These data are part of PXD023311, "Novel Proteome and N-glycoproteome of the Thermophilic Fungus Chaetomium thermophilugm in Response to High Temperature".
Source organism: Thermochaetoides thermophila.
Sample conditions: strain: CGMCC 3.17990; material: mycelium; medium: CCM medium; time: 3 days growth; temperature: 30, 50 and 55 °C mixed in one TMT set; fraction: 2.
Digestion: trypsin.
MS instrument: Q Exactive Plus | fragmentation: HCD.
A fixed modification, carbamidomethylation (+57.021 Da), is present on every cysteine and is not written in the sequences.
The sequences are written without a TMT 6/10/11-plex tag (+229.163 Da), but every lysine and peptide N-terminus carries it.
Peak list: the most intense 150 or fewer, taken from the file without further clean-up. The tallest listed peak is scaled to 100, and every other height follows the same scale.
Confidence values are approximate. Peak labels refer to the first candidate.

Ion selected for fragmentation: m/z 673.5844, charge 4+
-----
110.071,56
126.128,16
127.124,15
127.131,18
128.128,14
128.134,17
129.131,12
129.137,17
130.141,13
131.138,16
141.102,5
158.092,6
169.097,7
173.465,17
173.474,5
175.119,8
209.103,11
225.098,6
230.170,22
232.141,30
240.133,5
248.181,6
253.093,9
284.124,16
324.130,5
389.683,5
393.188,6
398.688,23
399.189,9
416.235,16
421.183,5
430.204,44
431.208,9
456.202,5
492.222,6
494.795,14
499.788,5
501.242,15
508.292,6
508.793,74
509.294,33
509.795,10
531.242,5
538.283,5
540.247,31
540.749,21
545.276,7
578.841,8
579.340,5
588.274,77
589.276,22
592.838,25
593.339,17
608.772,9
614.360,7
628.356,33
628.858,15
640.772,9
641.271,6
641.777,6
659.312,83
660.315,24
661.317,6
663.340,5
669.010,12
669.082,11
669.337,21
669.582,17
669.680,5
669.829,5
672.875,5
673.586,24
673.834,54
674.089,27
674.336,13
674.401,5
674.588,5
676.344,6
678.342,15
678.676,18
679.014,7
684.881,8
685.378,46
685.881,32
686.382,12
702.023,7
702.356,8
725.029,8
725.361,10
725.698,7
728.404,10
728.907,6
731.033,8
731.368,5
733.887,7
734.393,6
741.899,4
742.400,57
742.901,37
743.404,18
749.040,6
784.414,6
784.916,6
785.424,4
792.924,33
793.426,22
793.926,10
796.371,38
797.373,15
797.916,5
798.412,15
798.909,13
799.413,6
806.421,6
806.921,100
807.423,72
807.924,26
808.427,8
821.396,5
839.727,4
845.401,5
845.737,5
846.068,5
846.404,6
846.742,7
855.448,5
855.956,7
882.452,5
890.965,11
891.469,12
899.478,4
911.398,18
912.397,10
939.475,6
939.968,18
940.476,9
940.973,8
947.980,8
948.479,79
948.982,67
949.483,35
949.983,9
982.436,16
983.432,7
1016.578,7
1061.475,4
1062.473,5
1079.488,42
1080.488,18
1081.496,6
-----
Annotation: 175.119: y1 | 232.141: y2 | 430.204: y4 | 501.242: y5 | 588.274: y6 | 796.371: y8 | 398.688: y8++ | 911.398: y9 | 456.202: y9++ | 982.436: y10 | 1079.488: y11 | 540.247: y11++ | 416.235: b2 | 545.276: b3 | 1016.578: b5 | 508.793: b5++ | 592.838: b7++ | 628.356: b8++ | 685.378: b9++ | 742.400: b10++ | 806.921: b11++ | 855.448: b12++ | 890.965: b13++ | 948.479: b14++ | 678.342: b15+++ | 702.023: b16+++ | 731.033: b17+++ | 158.092: y1-NH3 | 389.683: y8-H2O++ | 1061.475: y11-H2O | 531.242: y11-H2O++ | 499.788: b5-H2O++ | 733.887: b10-NH3++ | 797.916: b11-H2O++ | 798.412: b11-NH3++ | 882.452: b13-NH3++ | 939.475: b14-H2O++ | 939.968: b14-NH3++ | 669.082: precursor-H2O++++ | 673.586: precursor++++ | 141.102: int(PA-CO) | 169.097: int(PA) | 209.103: int(HA) | 225.098: int(DH-CO) | 240.133: int(PAA) | 253.093: int(DH) | 284.124: int(PAD) | 324.130: int(ADH) | 421.183: int(PADH) | 492.222: int(PADHA) | 110.071: H immonium | 230.170: intact tag | 126.128: tag reporter | 127.124: tag reporter | 127.131: tag reporter | 128.128: tag reporter | 128.134: tag reporter | 129.131: tag reporter | 129.137: tag reporter | 130.141: tag reporter | 131.138: tag reporter | 399.189: y8++ isotope | 431.208: y4 isotope | 509.294: b5++ isotope | 509.795: b5++ 2nd isotope | 540.749: y11++ isotope | 589.276: y6 isotope | 593.339: b7++ isotope | 628.858: b8++ isotope | 669.337: precursor-H2O++++ isotope | 673.834: precursor++++ isotope | 674.089: precursor++++ 2nd isotope | 674.336: precursor++++ 3rd isotope | 678.676: b15+++ isotope | 679.014: b15+++ 2nd isotope | 685.881: b9++ isotope | 686.382: b9++ 2nd isotope | 702.356: b16+++ isotope | 731.368: b17+++ isotope | 734.393: b10-NH3++ isotope | 742.901: b10++ isotope | 743.404: b10++ 2nd isotope | 797.373: y8 isotope | 798.909: b11-NH3++ isotope | 799.413: b11-NH3++ 2nd isotope | 807.423: b11++ isotope | 807.924: b11++ 2nd isotope | 808.427: b11++ 3rd isotope | 855.956: b12++ isotope | 891.469: b13++ isotope | 912.397: y9 isotope | 940.476: b14-NH3++ isotope | 940.973: b14-NH3++ 2nd isotope | 948.982: b14++ isotope | 949.483: b14++ 2nd isotope | 949.983: b14++ 3rd isotope | 983.432: y10 isotope | 1062.473: y11-H2O isotope | 1080.488: y11 isotope | 1081.496: y11 2nd isotope
Candidate peptides:
  ADENKPAANNEPADHASAS(-18.01)EGR - 85%
Chemical formula: C105[13C]8H177N33[15N]2O41
Monoisotopic mass: 2690.3050 Da
Matched intensity: 80%
Cleavages seen: 17 of 21
Species: Chaetomium thermophilum
Precursor neutral mass: 2690.308 Da
Residues whose order the peaks leave open: A1-D2, N4-K5, P6-A7, S19-E20